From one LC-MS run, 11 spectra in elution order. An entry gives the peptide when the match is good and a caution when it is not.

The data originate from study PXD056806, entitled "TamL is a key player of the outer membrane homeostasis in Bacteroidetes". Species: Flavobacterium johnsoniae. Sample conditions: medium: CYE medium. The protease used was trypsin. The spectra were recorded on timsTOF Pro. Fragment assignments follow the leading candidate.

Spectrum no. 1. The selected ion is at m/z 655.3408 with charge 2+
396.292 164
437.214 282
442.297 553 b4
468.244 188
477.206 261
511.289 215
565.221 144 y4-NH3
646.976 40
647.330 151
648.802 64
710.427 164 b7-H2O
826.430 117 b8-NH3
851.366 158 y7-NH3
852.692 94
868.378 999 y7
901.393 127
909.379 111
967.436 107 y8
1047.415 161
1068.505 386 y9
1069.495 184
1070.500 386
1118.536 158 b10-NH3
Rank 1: KITVSQADYER 0.90
Precursor error: -0.3 ppm
Bonds covered: 3 of 10

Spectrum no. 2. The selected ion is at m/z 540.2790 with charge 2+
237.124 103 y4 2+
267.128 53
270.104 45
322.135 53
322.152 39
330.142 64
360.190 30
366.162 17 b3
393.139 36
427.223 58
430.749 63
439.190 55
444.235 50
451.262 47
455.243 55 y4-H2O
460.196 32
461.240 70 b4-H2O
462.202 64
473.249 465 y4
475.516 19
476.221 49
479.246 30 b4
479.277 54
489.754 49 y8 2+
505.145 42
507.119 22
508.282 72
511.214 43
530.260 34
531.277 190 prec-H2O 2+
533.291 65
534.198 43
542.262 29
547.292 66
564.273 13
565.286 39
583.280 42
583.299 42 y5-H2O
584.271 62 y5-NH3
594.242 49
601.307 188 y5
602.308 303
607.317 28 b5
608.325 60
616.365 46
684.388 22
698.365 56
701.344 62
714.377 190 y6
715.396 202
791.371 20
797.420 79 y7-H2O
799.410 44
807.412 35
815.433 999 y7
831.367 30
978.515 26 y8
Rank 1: TYTLQPNSR 0.99
Precursor error: +2.5 ppm
Bonds covered: 5 of 8

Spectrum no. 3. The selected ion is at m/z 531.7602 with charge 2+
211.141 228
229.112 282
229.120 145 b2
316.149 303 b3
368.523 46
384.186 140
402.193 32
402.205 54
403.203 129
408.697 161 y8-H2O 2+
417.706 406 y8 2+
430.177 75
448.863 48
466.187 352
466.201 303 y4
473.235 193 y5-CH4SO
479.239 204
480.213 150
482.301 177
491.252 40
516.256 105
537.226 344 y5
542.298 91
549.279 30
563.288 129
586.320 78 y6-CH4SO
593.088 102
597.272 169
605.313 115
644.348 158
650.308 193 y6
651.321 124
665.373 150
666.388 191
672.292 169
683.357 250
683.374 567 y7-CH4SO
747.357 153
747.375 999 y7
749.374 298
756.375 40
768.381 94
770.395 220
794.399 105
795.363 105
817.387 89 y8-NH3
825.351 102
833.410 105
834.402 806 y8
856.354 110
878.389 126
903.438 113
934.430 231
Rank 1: DLSPLAGM(ox)DK 0.99
Precursor error: -0.4 ppm
Bonds covered: 5 of 9

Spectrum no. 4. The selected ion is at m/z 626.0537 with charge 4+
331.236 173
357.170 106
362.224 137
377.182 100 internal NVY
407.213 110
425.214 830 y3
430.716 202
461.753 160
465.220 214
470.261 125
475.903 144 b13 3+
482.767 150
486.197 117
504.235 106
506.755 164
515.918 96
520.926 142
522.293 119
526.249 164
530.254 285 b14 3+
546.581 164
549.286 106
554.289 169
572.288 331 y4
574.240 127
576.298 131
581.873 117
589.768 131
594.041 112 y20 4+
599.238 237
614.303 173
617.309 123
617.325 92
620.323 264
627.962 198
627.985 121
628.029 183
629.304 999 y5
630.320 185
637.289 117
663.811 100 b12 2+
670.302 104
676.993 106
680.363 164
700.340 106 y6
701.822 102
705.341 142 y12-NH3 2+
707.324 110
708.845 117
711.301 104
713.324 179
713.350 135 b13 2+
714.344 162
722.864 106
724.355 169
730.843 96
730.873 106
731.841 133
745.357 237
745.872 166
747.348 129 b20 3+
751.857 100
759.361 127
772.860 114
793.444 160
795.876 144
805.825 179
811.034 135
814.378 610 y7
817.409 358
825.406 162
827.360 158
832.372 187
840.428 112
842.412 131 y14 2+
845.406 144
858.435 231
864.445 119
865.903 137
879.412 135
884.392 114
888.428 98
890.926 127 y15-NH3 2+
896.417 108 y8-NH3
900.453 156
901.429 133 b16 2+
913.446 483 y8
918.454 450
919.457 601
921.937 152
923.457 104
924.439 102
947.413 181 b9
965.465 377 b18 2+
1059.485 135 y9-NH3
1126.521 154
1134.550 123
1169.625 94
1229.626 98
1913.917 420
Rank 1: AGANYNINEKHNVYVNAGFYSR 0.99
Precursor error: -1.1 ppm
Bonds covered: 12 of 21

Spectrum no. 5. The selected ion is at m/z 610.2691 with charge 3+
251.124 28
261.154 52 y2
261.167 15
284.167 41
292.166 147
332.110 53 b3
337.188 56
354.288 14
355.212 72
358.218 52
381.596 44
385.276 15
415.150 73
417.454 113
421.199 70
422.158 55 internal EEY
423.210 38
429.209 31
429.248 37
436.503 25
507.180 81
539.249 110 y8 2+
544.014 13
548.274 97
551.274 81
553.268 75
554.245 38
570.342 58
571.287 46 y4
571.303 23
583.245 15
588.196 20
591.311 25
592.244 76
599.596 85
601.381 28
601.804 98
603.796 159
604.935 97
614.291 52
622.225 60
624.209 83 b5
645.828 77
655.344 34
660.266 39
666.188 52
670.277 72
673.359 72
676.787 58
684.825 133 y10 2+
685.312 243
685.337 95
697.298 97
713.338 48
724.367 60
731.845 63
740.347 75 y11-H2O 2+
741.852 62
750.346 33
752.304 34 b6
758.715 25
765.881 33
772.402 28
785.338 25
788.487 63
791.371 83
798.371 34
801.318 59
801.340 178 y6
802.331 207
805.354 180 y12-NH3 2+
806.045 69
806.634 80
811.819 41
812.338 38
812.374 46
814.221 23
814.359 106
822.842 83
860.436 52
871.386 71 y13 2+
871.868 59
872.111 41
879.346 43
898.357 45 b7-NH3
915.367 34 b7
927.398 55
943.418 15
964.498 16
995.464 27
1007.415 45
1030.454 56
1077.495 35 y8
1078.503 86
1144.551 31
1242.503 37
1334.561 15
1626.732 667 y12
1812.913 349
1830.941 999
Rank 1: SDEEYKYIDDYFNK 0.99
Precursor error: +0.8 ppm
Bonds covered: 10 of 13

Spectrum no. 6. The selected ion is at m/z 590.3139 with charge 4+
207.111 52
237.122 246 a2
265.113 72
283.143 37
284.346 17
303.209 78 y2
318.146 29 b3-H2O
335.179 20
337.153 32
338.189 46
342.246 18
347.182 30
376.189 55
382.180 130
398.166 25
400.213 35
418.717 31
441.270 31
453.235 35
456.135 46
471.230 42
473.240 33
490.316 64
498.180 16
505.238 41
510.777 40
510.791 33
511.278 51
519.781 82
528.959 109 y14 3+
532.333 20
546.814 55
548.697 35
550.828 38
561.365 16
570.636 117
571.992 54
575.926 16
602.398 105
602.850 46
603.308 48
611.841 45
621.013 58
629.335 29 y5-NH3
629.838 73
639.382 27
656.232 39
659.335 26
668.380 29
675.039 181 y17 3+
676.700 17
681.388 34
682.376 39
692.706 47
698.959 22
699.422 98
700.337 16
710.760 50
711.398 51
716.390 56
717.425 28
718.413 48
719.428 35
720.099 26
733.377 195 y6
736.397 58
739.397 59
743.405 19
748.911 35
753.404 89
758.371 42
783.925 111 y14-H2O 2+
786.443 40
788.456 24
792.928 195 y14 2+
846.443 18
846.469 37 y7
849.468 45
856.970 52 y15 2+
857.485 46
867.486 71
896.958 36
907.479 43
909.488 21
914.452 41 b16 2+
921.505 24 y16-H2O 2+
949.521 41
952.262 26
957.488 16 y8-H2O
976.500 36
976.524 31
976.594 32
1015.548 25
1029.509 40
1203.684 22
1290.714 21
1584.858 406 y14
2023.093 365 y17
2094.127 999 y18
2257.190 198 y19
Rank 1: TYAYFKPGIDKVEISDLDKR 0.90
Precursor error: -0.1 ppm
Bonds covered: 9 of 19

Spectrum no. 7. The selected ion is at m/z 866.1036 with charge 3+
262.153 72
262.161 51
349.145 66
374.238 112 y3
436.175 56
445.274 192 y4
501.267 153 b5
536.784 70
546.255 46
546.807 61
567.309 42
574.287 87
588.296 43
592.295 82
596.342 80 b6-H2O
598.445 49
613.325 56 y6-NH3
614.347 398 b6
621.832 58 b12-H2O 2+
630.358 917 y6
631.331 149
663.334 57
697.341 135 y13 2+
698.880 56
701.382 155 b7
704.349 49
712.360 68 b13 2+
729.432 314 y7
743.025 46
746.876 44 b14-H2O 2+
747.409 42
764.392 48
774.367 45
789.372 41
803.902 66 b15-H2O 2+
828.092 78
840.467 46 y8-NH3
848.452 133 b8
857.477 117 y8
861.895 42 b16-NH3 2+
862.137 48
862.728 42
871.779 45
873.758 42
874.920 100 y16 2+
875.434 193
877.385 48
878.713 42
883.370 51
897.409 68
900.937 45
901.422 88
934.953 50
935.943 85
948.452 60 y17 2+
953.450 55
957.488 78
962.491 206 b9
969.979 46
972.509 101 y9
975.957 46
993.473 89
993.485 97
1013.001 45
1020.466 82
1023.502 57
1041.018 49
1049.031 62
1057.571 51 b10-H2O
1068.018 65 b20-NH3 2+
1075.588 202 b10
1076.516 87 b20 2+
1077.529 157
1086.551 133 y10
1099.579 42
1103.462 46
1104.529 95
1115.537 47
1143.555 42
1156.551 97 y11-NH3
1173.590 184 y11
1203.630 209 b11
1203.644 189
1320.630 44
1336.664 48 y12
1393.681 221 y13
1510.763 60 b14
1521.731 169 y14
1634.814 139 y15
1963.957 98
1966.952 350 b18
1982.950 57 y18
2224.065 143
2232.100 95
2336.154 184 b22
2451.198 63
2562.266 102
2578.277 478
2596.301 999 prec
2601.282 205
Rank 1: DKASVLSFNLQGYSNDQVGQALNK 0.99
Precursor error: -1.5 ppm
Bonds covered: 17 of 23

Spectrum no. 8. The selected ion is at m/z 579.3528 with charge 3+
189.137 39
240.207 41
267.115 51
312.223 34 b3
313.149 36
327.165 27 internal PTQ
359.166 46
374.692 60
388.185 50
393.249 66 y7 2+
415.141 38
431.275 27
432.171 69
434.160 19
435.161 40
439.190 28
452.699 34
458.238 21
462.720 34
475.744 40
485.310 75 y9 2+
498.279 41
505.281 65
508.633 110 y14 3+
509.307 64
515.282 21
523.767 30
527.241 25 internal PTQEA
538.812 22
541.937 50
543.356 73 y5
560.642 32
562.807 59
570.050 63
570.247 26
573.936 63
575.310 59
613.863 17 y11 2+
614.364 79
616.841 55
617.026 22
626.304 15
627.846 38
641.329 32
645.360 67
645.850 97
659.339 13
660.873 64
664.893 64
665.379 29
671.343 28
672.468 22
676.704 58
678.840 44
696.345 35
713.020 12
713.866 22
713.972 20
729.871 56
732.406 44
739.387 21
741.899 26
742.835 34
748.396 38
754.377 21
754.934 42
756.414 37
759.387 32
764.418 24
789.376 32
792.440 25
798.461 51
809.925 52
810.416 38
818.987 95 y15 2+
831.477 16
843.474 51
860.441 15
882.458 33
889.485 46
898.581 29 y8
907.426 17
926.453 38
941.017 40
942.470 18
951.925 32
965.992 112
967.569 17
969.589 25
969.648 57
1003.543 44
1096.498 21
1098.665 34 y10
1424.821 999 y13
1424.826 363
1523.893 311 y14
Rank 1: VLVPTQEAINKLIAAR 0.99
Precursor error: +0.6 ppm
Bonds covered: 9 of 15

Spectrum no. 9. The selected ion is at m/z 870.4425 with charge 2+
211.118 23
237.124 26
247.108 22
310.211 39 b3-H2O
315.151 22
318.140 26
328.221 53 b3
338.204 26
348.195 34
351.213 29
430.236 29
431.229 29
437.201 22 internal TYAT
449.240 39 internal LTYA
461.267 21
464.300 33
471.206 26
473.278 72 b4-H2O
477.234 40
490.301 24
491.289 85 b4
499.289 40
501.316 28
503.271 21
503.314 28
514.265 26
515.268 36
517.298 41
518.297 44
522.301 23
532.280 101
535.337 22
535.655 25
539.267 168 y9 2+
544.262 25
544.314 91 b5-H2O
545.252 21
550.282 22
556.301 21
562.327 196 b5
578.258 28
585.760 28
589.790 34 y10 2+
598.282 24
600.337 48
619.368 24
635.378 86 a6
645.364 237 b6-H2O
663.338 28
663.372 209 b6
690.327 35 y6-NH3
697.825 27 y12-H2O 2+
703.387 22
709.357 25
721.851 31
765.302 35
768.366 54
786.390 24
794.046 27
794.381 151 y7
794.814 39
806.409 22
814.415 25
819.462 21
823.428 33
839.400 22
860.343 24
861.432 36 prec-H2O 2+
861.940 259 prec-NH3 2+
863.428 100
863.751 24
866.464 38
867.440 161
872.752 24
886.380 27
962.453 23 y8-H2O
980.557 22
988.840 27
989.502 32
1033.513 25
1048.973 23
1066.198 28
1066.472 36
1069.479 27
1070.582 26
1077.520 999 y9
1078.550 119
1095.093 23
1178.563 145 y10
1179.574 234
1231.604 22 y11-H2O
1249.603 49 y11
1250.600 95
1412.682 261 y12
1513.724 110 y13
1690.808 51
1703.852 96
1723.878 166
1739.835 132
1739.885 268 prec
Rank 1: LLTYATPWSPNAFMK 0.90
Precursor error: -2.8 ppm
Bonds covered: 6 of 14

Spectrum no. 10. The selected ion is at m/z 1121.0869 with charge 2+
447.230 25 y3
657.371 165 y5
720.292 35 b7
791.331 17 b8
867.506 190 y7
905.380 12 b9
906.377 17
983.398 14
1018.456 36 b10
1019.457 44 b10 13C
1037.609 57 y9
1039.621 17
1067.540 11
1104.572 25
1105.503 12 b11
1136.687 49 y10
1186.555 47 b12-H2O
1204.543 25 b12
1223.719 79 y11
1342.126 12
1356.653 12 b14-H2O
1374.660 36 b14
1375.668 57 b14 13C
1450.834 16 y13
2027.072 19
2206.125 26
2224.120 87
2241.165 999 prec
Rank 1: SGAFNNEANISVGIPLPLWNK 0.90
Precursor error: +0.1 ppm
Bonds covered: 9 of 20

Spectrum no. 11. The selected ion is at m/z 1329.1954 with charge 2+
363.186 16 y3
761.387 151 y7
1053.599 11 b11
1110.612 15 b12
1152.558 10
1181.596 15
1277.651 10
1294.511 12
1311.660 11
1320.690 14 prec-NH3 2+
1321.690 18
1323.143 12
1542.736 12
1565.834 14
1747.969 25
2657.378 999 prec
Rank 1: IALGQIESGIAGGVDSISDIPMAVSEK 0.60